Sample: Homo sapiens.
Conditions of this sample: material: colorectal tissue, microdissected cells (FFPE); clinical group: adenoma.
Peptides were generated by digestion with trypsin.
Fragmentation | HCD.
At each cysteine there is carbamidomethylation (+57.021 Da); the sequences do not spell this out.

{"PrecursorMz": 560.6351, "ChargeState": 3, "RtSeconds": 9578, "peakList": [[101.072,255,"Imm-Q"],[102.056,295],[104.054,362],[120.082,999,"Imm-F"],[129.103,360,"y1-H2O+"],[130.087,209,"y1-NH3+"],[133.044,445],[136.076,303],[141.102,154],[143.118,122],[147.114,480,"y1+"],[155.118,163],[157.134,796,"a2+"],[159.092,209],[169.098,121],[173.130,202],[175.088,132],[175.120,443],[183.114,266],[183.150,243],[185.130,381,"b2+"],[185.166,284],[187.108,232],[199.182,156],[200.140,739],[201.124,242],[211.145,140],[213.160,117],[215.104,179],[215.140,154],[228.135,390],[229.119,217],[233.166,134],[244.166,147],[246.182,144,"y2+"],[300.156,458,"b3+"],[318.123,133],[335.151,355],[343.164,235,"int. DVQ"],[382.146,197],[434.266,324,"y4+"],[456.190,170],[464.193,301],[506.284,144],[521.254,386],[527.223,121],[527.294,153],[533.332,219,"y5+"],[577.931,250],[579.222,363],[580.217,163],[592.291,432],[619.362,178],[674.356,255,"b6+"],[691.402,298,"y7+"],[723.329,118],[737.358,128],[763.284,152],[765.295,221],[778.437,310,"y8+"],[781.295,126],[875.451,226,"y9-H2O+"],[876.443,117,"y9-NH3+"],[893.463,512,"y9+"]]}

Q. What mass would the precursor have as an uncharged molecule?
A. 1678.883 Da, calculated as (m/z − 1.00728) × 3.

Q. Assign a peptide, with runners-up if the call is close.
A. ALDVQFLDSGTVTSVK, probability 0.99

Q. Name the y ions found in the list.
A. y1, y2, y4, y5, y7, y8 and y9.

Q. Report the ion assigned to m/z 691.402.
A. The peak at m/z 691.402 belongs to y7+, i.e. the last 7 residues (GTVTSVK), charge 1+.

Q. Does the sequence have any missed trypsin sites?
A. Missed cleavages: none.

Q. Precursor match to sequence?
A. Theoretical m/z = 560.6332, thus error = +3.4 ppm.